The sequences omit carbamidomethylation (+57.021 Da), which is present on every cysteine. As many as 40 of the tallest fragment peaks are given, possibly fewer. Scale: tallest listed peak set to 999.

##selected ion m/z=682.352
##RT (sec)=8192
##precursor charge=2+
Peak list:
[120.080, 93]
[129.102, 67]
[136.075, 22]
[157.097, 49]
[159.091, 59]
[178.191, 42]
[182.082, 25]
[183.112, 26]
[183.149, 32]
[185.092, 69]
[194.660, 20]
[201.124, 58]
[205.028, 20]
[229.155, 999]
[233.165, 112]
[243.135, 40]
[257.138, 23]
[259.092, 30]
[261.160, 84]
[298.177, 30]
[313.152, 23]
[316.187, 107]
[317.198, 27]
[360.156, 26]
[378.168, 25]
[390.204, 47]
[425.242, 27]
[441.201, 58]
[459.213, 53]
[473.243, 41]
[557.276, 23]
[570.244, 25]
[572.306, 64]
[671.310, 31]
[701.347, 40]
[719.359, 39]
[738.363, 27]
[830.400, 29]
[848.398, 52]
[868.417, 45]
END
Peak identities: 229.155 (y2+), 316.187 (y3+), 261.160 (b2+), 390.204 (b3+), 719.359 (b6+), 848.398 (b7+), 298.177 (y3-H2O+), 473.243 (b4-H2O+), 572.306 (b5-H2O+), 701.347 (b6-H2O+), 830.400 (b7-H2O+), 233.165 (a2+), 157.097 (internal-SP-CO), 183.112 (internal-TV-H2O), 185.092 (internal-SP), 201.124 (internal-TV), 243.135 (internal-EL), 259.092 (internal-EE), 360.156 (internal-FET-H2O), 378.168 (internal-FET), 120.080 (imm. F)
Best candidate: LFETVEELSSPL (99%)
Mods: none; Backbone bonds with an ion: 6 of 11; Specificity: one end was not made by the enzyme

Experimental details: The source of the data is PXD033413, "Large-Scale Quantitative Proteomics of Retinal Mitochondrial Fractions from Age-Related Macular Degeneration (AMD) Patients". The sample was obtained from Homo sapiens. Recorded for this sample: material: retinal pigment epithelium, organelle-enriched fraction; clinical group: early AMD (Minnesota Grading System stage 2). Protease used: trypsin. Instrument: Orbitrap Fusion Lumos.